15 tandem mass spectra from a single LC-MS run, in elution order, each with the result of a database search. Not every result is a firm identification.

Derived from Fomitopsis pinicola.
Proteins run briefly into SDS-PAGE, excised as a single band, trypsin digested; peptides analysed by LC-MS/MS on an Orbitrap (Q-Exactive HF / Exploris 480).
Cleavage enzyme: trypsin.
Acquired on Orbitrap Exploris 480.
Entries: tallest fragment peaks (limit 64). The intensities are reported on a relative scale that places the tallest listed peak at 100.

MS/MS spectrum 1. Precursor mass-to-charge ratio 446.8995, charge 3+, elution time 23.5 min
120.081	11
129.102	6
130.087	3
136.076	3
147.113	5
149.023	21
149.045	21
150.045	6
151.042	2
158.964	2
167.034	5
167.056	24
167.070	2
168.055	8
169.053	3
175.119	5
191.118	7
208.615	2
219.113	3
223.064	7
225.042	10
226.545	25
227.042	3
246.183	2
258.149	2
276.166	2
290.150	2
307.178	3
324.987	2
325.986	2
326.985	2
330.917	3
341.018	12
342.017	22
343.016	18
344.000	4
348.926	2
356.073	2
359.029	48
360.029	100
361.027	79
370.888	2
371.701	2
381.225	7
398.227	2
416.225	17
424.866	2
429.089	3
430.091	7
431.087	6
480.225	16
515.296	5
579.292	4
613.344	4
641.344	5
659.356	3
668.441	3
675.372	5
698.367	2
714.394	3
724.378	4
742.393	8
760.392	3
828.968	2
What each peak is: 175.119 is y1 | 276.166 is y2 | 480.225 is y4 | 579.292 is y5 | 290.150 is y5++ | 659.356 is b5 | 760.392 is b6 | 416.225 is y4-CH4SO | 515.296 is y5-CH4SO | 258.149 is y5-CH4SO++ | 381.225 is b3-H2O | 191.118 is b3-H2O++ | 641.344 is b5-H2O | 742.393 is b6-H2O | 371.701 is b6-H2O++ | 136.076 is immonium Y
Peptide candidates:
- ELRPYTVGM[+15.9949]TR (0.90)

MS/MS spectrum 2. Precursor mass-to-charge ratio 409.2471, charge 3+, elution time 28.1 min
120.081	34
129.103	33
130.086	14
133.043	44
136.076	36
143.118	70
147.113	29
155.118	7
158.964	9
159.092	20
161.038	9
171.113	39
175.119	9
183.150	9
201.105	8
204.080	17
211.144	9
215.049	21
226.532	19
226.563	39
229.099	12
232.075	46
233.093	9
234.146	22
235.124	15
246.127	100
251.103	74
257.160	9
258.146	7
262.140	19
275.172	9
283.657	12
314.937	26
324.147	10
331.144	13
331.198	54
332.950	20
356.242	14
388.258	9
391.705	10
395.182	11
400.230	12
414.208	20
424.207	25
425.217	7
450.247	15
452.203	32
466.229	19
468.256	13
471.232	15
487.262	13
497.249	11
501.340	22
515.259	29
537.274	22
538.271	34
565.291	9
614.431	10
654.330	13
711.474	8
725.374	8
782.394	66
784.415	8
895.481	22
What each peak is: 147.113 is y1 | 275.172 is y2 | 388.258 is y3 | 501.340 is y4 | 614.431 is y5 | 711.474 is y6 | 356.242 is y6++ | 414.208 is b4 | 515.259 is b5 | 129.103 is y1-H2O | 130.086 is y1-NH3 | 257.160 is y2-H2O | 258.146 is y2-NH3 | 497.249 is b5-H2O | 487.262 is a5
Peptide candidates:
- RAEGTPLLLQK (0.90)

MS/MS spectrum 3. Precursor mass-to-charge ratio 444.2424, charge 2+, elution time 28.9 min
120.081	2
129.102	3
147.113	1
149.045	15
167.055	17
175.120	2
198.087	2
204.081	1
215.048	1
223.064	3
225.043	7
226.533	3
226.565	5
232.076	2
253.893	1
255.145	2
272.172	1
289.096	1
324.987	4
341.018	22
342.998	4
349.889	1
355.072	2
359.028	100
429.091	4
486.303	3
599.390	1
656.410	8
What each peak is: 175.120 is y1 | 272.172 is y2 | 486.303 is y4 | 599.390 is y5 | 656.410 is y6 | 232.076 is b2 | 289.096 is b3 | 255.145 is y2-NH3 | 204.081 is a2
Peptide candidates:
- AC[+57.0215]GLLTPR (0.90)

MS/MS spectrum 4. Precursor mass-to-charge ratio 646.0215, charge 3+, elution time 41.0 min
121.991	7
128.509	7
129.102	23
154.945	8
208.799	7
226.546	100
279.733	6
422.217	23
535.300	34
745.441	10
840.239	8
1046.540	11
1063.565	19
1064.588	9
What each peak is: 1063.565 is y10 | 422.217 is b4 | 535.300 is b5 | 745.441 is b7 | 129.102 is y1-H2O | 1046.540 is y10-NH3
Peptide candidates:
- HGNIIPIQGDISSKESLK (0.60)

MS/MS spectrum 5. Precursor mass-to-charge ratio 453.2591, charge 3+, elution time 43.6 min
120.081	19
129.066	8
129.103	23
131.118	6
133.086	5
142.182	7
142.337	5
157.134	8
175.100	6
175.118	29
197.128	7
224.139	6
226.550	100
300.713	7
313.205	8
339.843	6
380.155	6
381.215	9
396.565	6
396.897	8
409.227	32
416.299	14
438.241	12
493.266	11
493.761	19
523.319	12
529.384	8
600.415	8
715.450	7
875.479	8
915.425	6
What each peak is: 175.118 is y1 | 416.299 is y3 | 529.384 is y4 | 600.415 is y5 | 300.713 is y5++ | 715.450 is y6 | 875.479 is y7 | 438.241 is y7++ | 493.266 is y8-H2O++ | 493.761 is y8-NH3++ | 224.139 is b2-H2O
Peptide candidates:
- QLLQC[+57.0215]DALLKR (0.99)

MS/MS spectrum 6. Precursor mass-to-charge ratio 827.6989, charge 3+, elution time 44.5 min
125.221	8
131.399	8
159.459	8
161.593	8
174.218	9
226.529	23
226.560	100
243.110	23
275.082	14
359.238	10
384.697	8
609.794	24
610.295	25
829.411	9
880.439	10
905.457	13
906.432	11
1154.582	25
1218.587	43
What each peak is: 359.238 is y3 | 905.457 is y8 | 1218.587 is y11 | 609.794 is y11++ | 243.110 is b3 | 1154.582 is y11-CH4SO | 610.295 is y11++ 13C
Peptide candidates:
- GGQMASEAVNC[+57.0215]SAPDTGNM[+15.9949]EVLAR (0.60)

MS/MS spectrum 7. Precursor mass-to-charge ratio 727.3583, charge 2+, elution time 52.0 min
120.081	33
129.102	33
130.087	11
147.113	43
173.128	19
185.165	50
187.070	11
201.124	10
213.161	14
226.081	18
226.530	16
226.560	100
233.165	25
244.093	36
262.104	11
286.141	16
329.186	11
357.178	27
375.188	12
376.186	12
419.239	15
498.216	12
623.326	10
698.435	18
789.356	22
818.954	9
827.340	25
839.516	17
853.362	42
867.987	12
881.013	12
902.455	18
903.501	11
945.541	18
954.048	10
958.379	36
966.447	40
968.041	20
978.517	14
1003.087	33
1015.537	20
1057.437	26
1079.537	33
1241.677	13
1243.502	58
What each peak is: 147.113 is y1 | 853.362 is y7 | 966.447 is y8 | 1079.537 is y9 | 262.104 is b3 | 375.188 is b4 | 129.102 is y1-H2O | 130.087 is y1-NH3 | 902.455 is y8-CH4SO | 1015.537 is y9-CH4SO | 244.093 is b3-H2O | 357.178 is b4-H2O
Peptide candidates:
- SSSILIDDSM[+15.9949]IEK (0.90)

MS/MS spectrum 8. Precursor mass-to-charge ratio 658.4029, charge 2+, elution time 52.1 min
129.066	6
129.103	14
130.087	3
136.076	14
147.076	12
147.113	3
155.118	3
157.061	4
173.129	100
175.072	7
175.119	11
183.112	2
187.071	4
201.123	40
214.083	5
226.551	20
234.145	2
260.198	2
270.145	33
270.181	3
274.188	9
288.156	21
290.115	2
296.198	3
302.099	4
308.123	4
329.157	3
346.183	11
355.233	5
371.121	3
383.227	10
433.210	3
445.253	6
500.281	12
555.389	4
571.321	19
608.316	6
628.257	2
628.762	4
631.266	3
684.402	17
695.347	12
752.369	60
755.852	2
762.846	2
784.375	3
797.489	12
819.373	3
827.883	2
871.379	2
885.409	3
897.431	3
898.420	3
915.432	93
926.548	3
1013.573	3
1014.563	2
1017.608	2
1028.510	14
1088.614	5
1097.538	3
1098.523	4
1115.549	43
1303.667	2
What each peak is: 147.113 is y1 | 260.198 is y2 | 555.389 is y5 | 1017.608 is y9 | 1088.614 is y10 | 129.103 is y1-H2O | 130.087 is y1-NH3
Peptide candidates:
- KVAVFTDPVVLK (0.90)
Apparently also in the isolation window: SISIYGSYVGNR (2+), giving 175.119 is y1 | 201.123 is b2 | 288.156 is b3 | 346.183 is y3 | 445.253 is y4 | 608.316 is y5 | 695.347 is y6 | 752.369 is y7 | 915.432 is y8 | 1115.549 is y10

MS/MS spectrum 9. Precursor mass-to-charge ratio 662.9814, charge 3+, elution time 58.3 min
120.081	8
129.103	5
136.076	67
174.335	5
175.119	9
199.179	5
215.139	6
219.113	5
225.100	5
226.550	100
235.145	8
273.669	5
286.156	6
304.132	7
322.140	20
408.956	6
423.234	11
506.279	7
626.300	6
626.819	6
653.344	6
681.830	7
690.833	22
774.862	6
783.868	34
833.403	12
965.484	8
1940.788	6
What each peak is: 175.119 is y1 | 423.234 is y8++ | 690.833 is y12++ | 783.868 is y13++ | 833.403 is y14++ | 322.140 is b3 | 681.830 is y12-H2O++ | 774.862 is y13-H2O++ | 304.132 is b3-H2O | 286.156 is int VW | 136.076 is immonium Y
Peptide candidates:
- TGYVWEQYDAVTGEGRR (0.90)

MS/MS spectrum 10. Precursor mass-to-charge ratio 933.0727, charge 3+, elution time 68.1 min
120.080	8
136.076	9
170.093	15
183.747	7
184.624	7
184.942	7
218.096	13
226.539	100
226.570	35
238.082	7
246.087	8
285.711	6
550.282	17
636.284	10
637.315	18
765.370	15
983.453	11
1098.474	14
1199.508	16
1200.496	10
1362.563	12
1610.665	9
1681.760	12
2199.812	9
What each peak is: 550.282 is y4 | 637.315 is y5 | 765.370 is y6 | 983.453 is y8 | 1098.474 is y9 | 1199.508 is y10 | 1362.563 is y11 | 1681.760 is y14 | 246.087 is b2 | 218.096 is a2 | 120.080 is immonium F | 136.076 is immonium Y
Peptide candidates:
- NMQNDGVNDKATFYTDSMQSPFMR (0.90)

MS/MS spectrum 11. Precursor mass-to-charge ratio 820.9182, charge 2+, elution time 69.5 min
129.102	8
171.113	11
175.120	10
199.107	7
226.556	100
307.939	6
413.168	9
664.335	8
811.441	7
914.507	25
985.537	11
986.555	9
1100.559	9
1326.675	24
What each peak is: 175.120 is y1 | 914.507 is y7 | 985.537 is y8 | 1100.559 is y9 | 1326.675 is y11 | 171.113 is b2 | 413.168 is int PEDA
Peptide candidates:
- VAGSPEDAPLWTIER (0.90)

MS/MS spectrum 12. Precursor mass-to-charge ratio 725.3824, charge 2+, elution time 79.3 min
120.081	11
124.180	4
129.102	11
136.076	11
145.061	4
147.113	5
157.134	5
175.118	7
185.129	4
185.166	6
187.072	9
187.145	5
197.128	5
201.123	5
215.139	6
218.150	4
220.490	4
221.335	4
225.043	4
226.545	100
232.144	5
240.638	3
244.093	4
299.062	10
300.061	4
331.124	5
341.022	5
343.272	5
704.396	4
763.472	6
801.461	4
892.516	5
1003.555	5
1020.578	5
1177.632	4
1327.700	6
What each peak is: 147.113 is y1 | 218.150 is y2 | 763.472 is y7 | 892.516 is y8 | 1020.578 is y9 | 145.061 is b2 | 331.124 is b4 | 129.102 is y1-H2O | 201.123 is y2-NH3 | 1003.555 is y9-NH3 | 120.081 is immonium F
Peptide candidates:
- SGEGVQEIFTAIAK (0.99)

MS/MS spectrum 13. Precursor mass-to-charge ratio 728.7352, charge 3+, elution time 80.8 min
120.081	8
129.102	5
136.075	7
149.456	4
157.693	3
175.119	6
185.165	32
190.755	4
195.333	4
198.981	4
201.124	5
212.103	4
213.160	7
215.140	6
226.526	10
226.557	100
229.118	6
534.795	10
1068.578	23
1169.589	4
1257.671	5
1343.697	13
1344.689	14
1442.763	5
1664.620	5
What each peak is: 175.119 is y1 | 1068.578 is y9 | 534.795 is y9++ | 1343.697 is y12 | 1442.763 is y13 | 213.160 is b2 | 185.165 is a2 | 120.081 is immonium F | 1344.689 is y12 13C
Peptide candidates:
- VITSIDLVSSTPTFSFVSKR (0.90)

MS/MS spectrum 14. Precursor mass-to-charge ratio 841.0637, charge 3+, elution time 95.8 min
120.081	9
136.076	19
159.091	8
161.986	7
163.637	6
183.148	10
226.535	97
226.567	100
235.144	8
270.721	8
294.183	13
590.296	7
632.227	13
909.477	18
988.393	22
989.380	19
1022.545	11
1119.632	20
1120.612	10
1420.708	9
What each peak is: 294.183 is y2 | 909.477 is y7 | 1420.708 is y12 | 632.227 is b5 | 988.393 is b8 | 120.081 is immonium F | 136.076 is immonium Y
Peptide candidates:
- NC[+57.0215]GHYIENIGDEPIEMLEIFK (0.90)

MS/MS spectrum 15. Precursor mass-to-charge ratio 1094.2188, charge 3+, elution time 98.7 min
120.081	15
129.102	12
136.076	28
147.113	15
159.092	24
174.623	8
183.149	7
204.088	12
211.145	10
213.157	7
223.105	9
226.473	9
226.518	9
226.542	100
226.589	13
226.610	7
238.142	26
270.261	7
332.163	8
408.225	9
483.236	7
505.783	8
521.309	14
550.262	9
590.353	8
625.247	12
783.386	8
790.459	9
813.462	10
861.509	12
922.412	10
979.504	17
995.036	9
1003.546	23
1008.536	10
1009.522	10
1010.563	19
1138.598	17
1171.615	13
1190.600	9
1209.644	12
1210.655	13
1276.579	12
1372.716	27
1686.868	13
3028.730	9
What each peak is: 147.113 is y1 | 590.353 is y5 | 790.459 is y7 | 861.509 is y8 | 1138.598 is y10 | 1209.644 is y11 | 1372.716 is y12 | 1003.546 is y18++ | 625.247 is b6 | 129.102 is y1-H2O | 995.036 is y18-NH3++ | 223.105 is a2 | 332.163 is int PAY | 408.225 is int PPVN | 521.309 is int PPVNL | 550.262 is int PAYFA | 120.081 is immonium F | 136.076 is immonium Y | 1210.655 is y11 13C
Peptide candidates:
- SYESGTPAYFATPPVNLIYAYNASLTQLTK (0.90)